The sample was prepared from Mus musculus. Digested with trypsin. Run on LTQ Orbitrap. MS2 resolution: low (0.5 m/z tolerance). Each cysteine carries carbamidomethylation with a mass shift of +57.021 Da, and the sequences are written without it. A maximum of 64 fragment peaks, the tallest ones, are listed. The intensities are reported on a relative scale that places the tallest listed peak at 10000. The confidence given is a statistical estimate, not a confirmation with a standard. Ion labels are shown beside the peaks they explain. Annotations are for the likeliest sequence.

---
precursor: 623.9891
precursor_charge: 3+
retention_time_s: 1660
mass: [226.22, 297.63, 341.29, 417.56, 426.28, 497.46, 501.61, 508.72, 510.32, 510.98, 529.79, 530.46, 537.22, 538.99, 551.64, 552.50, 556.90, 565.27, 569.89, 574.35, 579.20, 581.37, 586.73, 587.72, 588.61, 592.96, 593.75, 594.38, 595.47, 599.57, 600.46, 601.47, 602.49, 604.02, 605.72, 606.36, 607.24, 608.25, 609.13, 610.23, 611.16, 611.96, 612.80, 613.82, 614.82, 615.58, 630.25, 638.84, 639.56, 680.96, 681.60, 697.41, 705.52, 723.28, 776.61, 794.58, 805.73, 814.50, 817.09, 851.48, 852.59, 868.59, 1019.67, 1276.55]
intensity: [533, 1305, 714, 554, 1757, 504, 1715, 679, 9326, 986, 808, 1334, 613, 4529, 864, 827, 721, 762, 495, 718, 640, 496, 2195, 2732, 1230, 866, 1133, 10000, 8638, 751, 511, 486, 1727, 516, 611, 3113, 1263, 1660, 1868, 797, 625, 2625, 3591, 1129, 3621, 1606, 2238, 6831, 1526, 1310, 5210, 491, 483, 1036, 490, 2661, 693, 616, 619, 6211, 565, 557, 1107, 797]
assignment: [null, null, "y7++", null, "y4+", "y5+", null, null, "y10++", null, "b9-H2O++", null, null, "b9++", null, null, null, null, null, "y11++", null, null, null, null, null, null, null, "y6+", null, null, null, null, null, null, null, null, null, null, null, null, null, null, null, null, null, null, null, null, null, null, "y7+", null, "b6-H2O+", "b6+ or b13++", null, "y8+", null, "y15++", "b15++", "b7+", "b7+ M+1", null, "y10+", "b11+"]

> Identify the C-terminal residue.
The residue is arginine (R).

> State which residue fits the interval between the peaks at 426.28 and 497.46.
The two peaks differ by 71.18; this matches alanine (A), residue mass 71.04.

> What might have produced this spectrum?
1) LEQHSQQPQLSPATSGR[+6.0201] (prob. 0.99)

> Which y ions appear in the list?
y4, y5, y6, y7, y8, y10, y11 and y15.

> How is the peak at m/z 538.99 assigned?
At m/z 538.99: b9++, corresponding to the first 9 residues (LEQHSQQPQ), charge 2+.

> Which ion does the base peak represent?
The ion observed at m/z 594.38 is y6+. It represents the last 6 residues (PATSGR), charge 1+.